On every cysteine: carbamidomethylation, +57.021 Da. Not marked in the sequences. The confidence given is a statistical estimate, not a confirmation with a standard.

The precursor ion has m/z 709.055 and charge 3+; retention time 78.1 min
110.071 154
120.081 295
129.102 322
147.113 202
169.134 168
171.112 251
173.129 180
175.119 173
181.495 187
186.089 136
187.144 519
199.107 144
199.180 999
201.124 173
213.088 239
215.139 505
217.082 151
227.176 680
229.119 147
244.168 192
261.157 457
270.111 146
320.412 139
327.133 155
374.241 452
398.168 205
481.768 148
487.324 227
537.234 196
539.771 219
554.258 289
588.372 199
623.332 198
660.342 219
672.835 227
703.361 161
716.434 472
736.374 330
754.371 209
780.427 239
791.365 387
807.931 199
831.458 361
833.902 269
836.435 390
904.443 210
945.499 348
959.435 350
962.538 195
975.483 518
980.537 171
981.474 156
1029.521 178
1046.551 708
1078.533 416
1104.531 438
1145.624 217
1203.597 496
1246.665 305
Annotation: [(147.113, "y1 +K"), (261.157, "y2 +N"), (374.241, "y3 +L"), (487.324, "y4 +I"), (244.168, "y4++"), (588.372, "y5 +T"), (716.434, "y7 +GA"), (831.458, "y8 +D"), (945.499, "y9 +N"), (1046.551, "y10 +T"), (1145.624, "y11 +V"), (1246.665, "y12 +T"), (227.176, "b2 +II"), (780.427, "b8"), (980.537, "b10 +VT"), (129.102, "y1-H2O"), (1029.521, "y10-NH3"), (962.538, "b10-H2O"), (199.180, "a2"), (270.111, "internal-GPD"), (327.133, "internal-GPDG"), (398.168, "internal-PDGQ")]
Ranked matches:
1) IIVGPDGQVTVTNDGATILNK (99%)
Modifications: none
Elemental formula: C92H157N25O32
Calculated monoisotopic mass: 2124.1426 Da
Explained intensity: 44%
Cleavages seen: 13 of 20
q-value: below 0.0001
Species: Toxoplasma gondii
Precursor neutral mass: 2124.143 Da
Residues the ladder does not order: V3-Q8, G15-A16

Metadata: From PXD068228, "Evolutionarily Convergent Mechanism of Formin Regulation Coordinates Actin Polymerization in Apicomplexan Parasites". Organism(s): Toxoplasma gondii ME49. Sample conditions: strain: ME49; extract: in-gel tryptic digest. The digest was prepared with trypsin. Which instrument? Orbitrap Eclipse.